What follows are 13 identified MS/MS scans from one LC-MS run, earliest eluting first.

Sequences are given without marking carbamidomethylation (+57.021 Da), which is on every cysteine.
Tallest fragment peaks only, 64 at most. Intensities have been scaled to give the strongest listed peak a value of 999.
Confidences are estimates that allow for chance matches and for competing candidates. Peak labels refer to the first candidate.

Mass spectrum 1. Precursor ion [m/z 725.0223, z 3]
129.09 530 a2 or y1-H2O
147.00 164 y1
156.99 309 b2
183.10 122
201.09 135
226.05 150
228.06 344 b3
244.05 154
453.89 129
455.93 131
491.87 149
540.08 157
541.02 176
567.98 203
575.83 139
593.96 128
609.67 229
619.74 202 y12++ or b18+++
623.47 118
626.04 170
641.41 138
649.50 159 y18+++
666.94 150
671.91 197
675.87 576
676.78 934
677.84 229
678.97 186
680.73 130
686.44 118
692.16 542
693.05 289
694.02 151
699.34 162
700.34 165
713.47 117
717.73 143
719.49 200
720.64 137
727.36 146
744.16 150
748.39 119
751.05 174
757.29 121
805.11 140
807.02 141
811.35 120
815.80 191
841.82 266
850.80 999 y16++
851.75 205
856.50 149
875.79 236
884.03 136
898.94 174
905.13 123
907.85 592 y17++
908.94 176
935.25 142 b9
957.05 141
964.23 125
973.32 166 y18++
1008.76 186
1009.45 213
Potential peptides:
#1 GVAMNPVEHPHGGGNHQHIGK (probable)
Order not shown by the fragments: G1-V2, P6-H9, P10-G20

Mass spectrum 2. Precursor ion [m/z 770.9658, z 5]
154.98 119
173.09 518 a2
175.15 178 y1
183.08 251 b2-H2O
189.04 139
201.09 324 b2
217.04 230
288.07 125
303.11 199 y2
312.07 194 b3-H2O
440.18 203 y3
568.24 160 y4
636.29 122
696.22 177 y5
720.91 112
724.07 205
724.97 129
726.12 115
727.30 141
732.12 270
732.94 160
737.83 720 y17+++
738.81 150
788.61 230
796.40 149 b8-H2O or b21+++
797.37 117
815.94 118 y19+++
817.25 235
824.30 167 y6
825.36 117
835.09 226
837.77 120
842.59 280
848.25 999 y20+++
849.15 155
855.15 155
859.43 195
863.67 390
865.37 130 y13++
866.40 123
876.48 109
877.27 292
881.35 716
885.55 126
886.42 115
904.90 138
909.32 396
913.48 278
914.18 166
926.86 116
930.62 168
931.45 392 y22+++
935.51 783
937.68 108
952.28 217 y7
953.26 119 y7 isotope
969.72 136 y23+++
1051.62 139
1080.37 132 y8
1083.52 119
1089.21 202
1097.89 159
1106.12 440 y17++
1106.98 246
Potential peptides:
#1 LSEANANNMNHLPPHPQQQHQQQQQQQQQHQR (confident)
Order not shown by the fragments: L1-S2, E3-M9, H11-L12, P14-H15, P16-Q19, H20-Q24

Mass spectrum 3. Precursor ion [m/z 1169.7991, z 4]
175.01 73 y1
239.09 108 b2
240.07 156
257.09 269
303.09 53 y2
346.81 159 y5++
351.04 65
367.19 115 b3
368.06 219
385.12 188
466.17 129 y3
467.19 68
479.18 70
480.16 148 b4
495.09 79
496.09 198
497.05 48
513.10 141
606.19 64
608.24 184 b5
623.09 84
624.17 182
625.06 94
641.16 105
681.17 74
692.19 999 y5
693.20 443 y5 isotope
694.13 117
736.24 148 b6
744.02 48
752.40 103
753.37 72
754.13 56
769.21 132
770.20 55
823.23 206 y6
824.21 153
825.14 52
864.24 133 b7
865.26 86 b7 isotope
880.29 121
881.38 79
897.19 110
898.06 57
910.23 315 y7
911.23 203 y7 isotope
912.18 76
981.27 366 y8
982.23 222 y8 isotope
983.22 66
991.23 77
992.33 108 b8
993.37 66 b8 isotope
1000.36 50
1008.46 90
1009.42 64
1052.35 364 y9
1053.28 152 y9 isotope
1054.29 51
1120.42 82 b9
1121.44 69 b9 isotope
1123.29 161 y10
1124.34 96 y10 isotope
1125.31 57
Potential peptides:
#1 HTQIQQQQQQQQQQQQQQQQQQQQQQQQAAASMPEYQR (confident)
Order not shown by the fragments: H1-T2, P34-E35

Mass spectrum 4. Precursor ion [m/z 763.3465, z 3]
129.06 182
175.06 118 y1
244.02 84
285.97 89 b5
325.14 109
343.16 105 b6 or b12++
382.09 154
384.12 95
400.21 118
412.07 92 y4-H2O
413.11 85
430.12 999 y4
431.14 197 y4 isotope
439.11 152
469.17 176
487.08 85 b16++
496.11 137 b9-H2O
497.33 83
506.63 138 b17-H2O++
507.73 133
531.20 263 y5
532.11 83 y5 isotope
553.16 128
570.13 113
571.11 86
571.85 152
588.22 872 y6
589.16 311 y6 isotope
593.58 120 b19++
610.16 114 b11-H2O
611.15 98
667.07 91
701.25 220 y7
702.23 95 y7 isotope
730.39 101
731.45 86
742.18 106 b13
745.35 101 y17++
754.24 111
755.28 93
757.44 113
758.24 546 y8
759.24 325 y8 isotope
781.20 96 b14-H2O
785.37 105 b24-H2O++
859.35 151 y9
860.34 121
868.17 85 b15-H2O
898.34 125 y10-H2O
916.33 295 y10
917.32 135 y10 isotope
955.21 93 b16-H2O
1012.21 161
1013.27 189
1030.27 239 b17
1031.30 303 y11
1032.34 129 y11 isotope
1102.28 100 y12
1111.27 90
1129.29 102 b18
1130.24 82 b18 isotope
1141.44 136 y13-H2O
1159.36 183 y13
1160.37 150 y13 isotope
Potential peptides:
#1 GGGGGGGGGGGGGGSSGVGADGTGLGTPGTR (confident)
Order not shown by the fragments: P28-T30

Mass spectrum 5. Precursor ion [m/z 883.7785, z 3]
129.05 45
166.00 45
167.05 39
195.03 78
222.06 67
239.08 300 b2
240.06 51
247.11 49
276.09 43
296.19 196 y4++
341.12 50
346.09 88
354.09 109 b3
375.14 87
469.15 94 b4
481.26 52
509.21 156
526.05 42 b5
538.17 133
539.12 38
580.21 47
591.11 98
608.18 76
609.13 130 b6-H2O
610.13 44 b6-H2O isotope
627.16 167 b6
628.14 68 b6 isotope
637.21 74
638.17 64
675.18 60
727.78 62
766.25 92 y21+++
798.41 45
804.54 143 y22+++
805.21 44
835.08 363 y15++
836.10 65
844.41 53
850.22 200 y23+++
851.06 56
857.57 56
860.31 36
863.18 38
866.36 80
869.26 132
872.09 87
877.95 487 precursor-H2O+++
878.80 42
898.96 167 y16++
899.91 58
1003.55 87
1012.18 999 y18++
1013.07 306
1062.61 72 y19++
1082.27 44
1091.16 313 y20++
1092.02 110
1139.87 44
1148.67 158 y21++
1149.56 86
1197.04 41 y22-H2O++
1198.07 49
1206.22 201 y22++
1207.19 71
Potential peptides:
#1 THDDGTPEKPFGHALVAGIDRYPR (probable)
Order not shown by the fragments: P7-E8, P10-D20, R21-R24

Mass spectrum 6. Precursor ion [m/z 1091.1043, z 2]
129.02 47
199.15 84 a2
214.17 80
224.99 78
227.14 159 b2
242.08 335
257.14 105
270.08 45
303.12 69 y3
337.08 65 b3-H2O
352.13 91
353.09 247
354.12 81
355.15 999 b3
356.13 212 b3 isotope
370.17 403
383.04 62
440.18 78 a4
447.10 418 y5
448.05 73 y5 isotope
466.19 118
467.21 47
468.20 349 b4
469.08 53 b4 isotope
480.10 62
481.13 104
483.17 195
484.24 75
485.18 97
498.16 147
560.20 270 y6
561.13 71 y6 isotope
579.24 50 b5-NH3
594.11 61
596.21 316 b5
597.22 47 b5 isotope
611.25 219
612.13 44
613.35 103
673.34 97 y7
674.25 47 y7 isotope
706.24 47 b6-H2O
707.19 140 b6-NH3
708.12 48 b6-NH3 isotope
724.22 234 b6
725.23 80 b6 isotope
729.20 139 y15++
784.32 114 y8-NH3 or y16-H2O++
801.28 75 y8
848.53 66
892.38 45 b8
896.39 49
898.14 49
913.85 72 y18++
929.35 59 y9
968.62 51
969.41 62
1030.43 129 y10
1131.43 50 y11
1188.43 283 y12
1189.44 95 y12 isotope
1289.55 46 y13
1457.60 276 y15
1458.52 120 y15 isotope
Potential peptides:
#1 IIQLQQPATGTTQQIIGSGAR (confident)
Order not shown by the fragments: P7-A8, G17-S18, G19-R21

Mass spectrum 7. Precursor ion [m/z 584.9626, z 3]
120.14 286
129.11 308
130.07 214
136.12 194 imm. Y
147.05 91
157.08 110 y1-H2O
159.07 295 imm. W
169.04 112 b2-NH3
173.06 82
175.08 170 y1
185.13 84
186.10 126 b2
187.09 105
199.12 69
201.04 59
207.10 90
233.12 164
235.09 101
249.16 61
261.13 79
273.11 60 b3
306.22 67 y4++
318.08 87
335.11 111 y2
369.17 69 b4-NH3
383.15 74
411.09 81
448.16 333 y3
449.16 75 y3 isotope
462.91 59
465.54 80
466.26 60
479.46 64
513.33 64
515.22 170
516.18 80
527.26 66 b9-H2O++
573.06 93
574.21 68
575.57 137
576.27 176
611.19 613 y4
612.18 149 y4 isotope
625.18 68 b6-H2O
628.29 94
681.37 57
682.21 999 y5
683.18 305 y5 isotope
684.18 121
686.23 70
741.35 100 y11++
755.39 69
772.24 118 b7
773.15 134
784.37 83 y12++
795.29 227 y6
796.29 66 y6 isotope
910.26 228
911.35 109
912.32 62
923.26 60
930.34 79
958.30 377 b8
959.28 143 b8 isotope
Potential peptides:
#1 GQSLKEEWIAYICR (confident)
Order not shown by the fragments: G1-Q2, L4-E7

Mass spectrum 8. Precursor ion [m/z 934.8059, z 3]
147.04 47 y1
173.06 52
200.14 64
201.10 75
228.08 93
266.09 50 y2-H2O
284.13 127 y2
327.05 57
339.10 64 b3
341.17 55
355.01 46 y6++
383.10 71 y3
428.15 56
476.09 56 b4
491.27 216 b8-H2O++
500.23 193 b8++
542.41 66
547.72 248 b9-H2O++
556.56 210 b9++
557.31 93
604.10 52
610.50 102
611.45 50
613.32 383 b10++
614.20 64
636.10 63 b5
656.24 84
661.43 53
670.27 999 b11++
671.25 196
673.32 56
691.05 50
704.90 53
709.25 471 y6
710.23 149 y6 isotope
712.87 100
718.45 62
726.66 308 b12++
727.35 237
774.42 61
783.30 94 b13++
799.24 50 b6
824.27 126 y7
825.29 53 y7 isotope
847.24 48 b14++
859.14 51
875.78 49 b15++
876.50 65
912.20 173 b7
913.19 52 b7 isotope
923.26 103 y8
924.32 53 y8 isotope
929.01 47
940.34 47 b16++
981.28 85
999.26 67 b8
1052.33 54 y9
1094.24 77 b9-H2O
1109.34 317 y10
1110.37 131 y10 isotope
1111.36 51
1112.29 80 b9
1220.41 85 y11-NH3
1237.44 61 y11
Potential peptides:
#1 SNHHCYISILNIIQGEVDPTQVHK (confident)
Order not shown by the fragments: S1-H3, P19-Q21

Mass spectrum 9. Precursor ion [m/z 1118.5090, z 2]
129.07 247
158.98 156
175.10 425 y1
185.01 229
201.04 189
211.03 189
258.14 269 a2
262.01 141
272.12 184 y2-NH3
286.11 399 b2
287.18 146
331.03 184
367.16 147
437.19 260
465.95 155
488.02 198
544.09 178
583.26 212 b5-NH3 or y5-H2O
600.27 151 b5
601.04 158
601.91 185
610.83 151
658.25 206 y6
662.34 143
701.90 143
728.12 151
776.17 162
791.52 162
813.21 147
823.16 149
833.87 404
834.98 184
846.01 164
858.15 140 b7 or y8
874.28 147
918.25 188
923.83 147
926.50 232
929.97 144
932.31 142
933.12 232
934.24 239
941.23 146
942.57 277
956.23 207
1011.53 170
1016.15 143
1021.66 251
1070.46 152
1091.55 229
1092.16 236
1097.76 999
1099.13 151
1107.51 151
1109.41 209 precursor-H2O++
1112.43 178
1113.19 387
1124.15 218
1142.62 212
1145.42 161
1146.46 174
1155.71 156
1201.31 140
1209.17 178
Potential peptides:
#1 WVADQEEEFEDSLGNVVNR (probable)
Order not shown by the fragments: W1-V2, A3-Q5, E6-L13, G14-N18

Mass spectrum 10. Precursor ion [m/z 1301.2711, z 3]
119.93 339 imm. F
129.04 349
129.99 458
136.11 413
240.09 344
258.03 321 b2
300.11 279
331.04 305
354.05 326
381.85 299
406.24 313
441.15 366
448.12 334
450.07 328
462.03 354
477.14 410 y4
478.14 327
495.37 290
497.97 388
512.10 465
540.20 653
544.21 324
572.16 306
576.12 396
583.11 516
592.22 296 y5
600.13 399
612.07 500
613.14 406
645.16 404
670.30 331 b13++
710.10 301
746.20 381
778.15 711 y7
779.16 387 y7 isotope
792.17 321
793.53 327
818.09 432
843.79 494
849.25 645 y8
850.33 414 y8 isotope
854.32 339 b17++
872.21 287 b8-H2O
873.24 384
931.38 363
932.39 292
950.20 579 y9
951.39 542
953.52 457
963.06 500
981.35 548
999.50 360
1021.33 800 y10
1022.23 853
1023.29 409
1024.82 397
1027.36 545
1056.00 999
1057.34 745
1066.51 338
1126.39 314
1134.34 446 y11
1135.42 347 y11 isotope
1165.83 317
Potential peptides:
#1 EQSNVANFPGHTGPISAISFSENGYYLATAADDACVK (probable)
Order not shown by the fragments: E1-Q2, S3-G13, P14-A17, I18-Y26, A31-D32, A34-K37

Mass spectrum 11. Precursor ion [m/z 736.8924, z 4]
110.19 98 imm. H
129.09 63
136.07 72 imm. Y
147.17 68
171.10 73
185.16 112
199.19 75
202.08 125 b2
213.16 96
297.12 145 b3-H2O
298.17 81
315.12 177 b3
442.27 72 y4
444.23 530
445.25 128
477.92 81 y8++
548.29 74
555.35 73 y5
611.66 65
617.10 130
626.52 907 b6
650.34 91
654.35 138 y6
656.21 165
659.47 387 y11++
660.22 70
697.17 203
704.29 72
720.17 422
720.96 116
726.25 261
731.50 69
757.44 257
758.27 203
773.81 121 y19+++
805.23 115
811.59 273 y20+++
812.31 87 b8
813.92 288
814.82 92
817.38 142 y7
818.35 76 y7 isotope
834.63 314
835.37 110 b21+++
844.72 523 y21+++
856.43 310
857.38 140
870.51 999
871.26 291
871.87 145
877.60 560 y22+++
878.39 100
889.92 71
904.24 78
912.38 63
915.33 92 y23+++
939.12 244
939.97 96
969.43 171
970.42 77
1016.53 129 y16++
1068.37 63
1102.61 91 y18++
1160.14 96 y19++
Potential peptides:
#1 NSIVVIDATPFRQWYEAHYVLPLGR (confident)
Order not shown by the fragments: N1-S2, P10-W14, Y15-A17, P22-R25

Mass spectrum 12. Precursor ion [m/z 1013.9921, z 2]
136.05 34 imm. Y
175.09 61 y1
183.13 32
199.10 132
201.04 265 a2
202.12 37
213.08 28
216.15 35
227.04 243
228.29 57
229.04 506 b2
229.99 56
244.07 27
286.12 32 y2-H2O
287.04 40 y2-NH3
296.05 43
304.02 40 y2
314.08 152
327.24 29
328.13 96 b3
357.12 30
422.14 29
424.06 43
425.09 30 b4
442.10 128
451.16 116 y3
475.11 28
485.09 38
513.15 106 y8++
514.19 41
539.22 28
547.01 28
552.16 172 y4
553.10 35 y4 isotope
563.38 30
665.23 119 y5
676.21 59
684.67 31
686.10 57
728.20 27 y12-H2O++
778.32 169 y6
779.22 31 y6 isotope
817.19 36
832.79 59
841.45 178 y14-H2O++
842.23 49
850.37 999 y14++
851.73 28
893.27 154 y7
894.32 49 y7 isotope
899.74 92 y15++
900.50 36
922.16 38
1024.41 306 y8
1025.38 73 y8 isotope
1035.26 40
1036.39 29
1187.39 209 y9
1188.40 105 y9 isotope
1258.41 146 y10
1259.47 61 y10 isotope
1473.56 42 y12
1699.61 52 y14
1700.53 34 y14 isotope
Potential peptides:
#1 DLVPESQAYMDLLTFER (confident)
Order not shown by the fragments: D1-L2, S6-Q7

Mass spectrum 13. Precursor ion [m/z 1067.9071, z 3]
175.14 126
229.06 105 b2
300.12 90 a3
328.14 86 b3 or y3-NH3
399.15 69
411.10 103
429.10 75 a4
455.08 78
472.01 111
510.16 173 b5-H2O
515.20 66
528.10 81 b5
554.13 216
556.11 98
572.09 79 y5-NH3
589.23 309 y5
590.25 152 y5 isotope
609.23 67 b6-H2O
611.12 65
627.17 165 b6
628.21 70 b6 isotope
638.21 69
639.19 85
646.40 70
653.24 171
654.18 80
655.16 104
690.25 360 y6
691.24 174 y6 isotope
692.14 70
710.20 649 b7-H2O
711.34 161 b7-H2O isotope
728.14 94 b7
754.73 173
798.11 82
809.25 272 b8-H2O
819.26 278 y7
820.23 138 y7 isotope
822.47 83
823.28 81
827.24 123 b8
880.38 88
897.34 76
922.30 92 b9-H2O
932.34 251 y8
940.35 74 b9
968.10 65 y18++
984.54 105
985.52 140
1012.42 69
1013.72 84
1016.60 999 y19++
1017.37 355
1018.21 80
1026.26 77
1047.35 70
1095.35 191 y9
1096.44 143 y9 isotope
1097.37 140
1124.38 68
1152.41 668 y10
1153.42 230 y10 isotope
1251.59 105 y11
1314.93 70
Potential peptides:
#1 EVVEAVTVLETPPM(ox)IVVGAVGYIETPFGLR (confident)
Order not shown by the fragments: E1-V2, V3-A5, E10-T11, P13-A19, P26-R30

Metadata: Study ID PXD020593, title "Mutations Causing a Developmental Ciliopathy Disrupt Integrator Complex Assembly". The study's record names Drosophila melanogaster and Homo sapiens. The study identifies INTS13 germline variants in families with an oral-facial-digital ciliopathy and tests how they affect Integrator complex assembly. These runs are affinity pull-downs from nuclear extracts of S2 cells expressing tagged wild-type INTS13, the two patient-derived INTS13 variants, or INTS15, compared with control pull-downs, to identify co-purifying Integrator subunits. The protease used was trypsin. Mass spectrometer used: Orbitrap Fusion. Fragments were measured at unit resolution, so match them within 0.5 m/z.